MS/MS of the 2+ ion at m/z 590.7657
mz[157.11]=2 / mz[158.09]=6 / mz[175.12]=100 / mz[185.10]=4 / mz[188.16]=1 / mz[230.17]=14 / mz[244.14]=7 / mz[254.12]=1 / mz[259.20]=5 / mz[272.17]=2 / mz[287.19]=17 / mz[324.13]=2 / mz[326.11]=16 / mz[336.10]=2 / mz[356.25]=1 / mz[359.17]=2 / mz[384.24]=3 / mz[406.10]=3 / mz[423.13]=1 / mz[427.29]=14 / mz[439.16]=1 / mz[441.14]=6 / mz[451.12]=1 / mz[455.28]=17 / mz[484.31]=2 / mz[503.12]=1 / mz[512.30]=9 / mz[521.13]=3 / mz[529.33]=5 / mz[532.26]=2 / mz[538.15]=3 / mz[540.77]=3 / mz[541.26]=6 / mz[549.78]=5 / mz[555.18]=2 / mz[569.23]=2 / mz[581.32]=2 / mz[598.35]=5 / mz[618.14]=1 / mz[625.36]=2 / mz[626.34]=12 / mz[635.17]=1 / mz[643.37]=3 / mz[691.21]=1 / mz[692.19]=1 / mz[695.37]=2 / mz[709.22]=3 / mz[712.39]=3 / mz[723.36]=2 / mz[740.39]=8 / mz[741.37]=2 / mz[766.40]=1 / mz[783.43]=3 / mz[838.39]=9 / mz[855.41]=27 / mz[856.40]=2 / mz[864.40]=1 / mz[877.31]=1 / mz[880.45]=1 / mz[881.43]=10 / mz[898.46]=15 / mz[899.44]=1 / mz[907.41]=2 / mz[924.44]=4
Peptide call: (+229.16)-GPAGNNDC(+47.98)R
Estimated confidence: 0.90
Modified residues: a TMT 6/10/11-plex tag on the N-terminus and trioxidation on C8
Chemical formula: C41[13C]4H74N15[15N]O19S
Calculated monoisotopic mass: 1179.5141 Da
Cleavages seen: 8 of 8
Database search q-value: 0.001
From protein: Serine/arginine-rich splicing factor 1 (SRSF1, Q07955)
Species: Homo sapiens
Observed mass: 1179.517 Da
Explained peaks: y1 (175.12); y2 (326.11); y3 (441.14); y4 (555.18); b1 (287.19); b2 (384.24); b3 (455.28); b4 (512.30); b5 (626.34); b6 (740.39); b7 (855.41); y1-H2O (157.11); y1-NH3 (158.09); y3-H2O (423.13); y4-NH3 (538.15); y6-NH3 (709.22); y8-NH3 (877.31); y8-NH3^2 (439.16); b6-NH3 (723.36); b7-NH3 (838.39); a1 (259.20); a2 (356.25); a3 (427.29); a4 (484.31); a5 (598.35); a6 (712.39); internal PAGNND (569.23); cleaved tag (230.17)

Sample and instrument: This sample is of Homo sapiens origin. Sample conditions: material: cells; medium: IMDM with GlutaMAX and 10% fetal bovine serum; extract: pSer/pThr phosphopeptides (Ti4+-IMAC). The proteins underwent trypsin digestion. Spectra were recorded on Q Exactive Plus using HCD fragmentation.